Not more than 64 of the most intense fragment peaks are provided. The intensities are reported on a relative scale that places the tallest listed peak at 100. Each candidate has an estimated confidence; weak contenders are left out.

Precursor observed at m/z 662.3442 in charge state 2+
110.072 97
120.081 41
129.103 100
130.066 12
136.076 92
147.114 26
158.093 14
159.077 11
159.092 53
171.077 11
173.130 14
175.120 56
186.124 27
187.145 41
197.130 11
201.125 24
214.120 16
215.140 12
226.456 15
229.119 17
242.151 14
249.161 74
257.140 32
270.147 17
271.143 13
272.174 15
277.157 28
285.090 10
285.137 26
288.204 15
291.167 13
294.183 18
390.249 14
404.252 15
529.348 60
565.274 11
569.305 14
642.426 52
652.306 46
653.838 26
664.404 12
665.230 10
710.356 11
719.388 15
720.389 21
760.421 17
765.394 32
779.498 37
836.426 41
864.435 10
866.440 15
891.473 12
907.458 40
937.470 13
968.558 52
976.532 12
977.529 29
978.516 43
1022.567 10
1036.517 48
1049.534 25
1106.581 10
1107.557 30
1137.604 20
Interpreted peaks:
110.07	immonium H
158.09	y1-NH3
159.09	immonium W
175.12	y1
288.20	y2
390.25	y6^2
529.35	y4
569.31	y9^2
642.43	y5
653.84	precursor-NH3^2
665.23	b5-NH3
779.50	y6
1022.57	y8
1137.60	y9
Rank 1: WDDQHILQLR
Match confidence: 99%
Share of listed intensity explained: 27%
Measured neutral mass: 1322.674 Da
Residues whose order the peaks leave open: D3-Q4, L7-Q8
Probable co-eluting peptide: STVEAAISEFNR, charge 2, m/z 662.33; its peaks: y4 565.27, y5 652.31, y6 765.39, y7 836.43

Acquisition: The protease here was trypsin. Method used for fragmentation: HCD.